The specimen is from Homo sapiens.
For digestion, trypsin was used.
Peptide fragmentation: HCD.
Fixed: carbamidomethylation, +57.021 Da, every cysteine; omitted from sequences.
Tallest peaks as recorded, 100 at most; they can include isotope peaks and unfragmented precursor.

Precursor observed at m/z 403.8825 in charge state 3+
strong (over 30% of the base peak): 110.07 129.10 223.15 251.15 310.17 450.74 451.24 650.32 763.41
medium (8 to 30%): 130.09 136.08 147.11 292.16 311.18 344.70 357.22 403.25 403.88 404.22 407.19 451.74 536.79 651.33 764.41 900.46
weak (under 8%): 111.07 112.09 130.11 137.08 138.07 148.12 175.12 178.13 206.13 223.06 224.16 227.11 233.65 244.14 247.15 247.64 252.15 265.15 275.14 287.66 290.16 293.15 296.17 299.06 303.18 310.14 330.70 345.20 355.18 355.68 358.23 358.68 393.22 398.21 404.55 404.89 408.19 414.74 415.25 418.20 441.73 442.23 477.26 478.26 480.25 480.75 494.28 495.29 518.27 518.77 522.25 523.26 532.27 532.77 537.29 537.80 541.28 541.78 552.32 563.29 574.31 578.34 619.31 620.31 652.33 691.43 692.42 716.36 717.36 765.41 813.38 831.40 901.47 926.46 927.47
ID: HLSRPPPDYK
Confidence in the match: very high, 99%
Mods: none
Molecular formula: C55H84N16O15
Mass error: -3.7 ppm
Bond coverage: 8 of 9
Source protein: Mastermind-like protein 2 (MAML2, Q8IZL2)
Position in protein: 793-802
Species: Homo sapiens
Neutral mass: 1208.626 Da
Explained peaks:
450.74,b(8)(2+)
310.17,y(2)
110.07,imm(H)
451.24,b(8)(2+) M+1
251.15,b(2)
129.10,y(1)-H2O
223.15,a(2)
136.08,imm(Y)
147.11,y(1)
403.88,p(3+)
130.09,y(1)-NH3
404.22,p(3+) M+1
451.74,b(8)(2+) M+2
407.19,y(3)-H2O
311.18,y(2) M+1
344.70,b(6)(2+)
536.79,y(9)(2+)
900.46,b(8)
357.22,LSR internal
292.16,y(2)-H2O
537.29,y(9)(2+) M+1
247.64,b(4)(2+)
477.26,b(4)-NH3
532.27,b(9)(2+)
494.28,b(4)
244.14,SR internal
252.15,b(2) M+1
480.25,y(8)(2+)
901.47,b(8) M+1
310.14,PPD internal
716.36,y(6)
296.17,b(5)(2+)
441.73,b(8)-H2O(2+)
224.16,a(2) M+1
404.55,p(3+) M+2
480.75,y(8)(2+) M+1
619.31,y(5)
345.20,b(6)(2+) M+1
111.07,imm(H) M+1
393.22,b(7)(2+)
442.23,b(8)-H2O(2+) M+1
287.66,b(5)-NH3(2+)
293.15,y(2)-NH3
532.77,b(9)(2+) M+1
137.08,imm(Y) M+1
522.25,y(4)
408.19,y(3)-H2O M+1
130.11,y(1)-H2O M+1
148.12,y(1) M+1
358.68,y(6)(2+)
478.26,b(4)-NH3 M+1
358.23,LSR internal M+1
404.89,p(3+) M+3
574.31,b(5)-NH3
537.80,y(9)(2+) M+2
495.29,b(4) M+1
112.09,imm(R-NH3)
523.26,y(4) M+1
620.31,y(5) M+1